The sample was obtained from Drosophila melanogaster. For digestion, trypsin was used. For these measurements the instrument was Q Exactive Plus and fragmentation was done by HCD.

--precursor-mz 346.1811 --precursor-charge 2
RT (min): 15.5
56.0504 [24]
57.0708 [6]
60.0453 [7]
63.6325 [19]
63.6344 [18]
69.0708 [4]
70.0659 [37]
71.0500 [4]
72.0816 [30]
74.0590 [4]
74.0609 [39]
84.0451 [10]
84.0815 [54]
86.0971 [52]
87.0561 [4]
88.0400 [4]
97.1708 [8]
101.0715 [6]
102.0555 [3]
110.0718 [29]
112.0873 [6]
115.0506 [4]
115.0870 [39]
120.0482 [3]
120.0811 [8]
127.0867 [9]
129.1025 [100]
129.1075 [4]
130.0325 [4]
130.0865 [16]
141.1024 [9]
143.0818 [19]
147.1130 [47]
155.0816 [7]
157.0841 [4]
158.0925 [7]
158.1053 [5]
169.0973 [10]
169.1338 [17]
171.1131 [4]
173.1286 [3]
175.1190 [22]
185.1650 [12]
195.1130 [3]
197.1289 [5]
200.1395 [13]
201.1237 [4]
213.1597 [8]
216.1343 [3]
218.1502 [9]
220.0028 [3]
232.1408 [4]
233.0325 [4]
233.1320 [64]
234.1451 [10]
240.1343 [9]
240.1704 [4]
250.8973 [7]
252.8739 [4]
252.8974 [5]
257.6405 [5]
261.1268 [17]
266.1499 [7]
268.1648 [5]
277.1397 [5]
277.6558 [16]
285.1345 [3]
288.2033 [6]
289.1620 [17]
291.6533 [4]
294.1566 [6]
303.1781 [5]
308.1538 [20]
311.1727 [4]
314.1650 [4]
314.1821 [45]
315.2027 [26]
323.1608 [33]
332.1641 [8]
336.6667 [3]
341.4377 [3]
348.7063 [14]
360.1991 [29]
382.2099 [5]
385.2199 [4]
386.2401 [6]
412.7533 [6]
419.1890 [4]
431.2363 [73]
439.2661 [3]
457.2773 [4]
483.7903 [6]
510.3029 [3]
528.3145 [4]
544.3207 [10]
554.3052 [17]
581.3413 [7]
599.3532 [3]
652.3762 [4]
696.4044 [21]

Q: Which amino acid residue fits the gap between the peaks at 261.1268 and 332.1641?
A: The spacing comes out at 71.0373. That corresponds to alanine (A), residue mass 71.0371.

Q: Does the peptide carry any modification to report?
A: Yes, it is modified: oxidation on M1.

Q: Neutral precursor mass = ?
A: It comes to 690.348 Da, via (m/z − 1.00728) × 2.

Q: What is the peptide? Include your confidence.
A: M(ox)LAAGGR - confident

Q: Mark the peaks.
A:
m/z 86.0971: imm L/I
m/z 112.0873: imm R-NH3
m/z 120.0482: a1
m/z 158.0925: y1-NH3
m/z 175.1190: y1
m/z 197.1289: b2-CH4SO
m/z 232.1408: y2
m/z 233.1320: a2
m/z 261.1268: b2
m/z 268.1648: b3-CH4SO
m/z 289.1620: y3
m/z 314.1821: precursor-CH4SO²⁺
m/z 332.1641: b3
m/z 360.1991: y4
m/z 431.2363: y5
m/z 544.3207: y6

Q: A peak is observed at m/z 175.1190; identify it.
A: m/z 175.1190 is labelled y1, which refers to the last residue (R), charge 1+.

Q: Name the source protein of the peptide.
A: Uncharacterized protein, isoform A (Dmel\CG3164, Q8IPV3), residues 230 to 236 (other genes whose proteins hold it: 2).

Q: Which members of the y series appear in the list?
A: y1, y2, y3, y4, y5 and y6.

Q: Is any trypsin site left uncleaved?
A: It has none.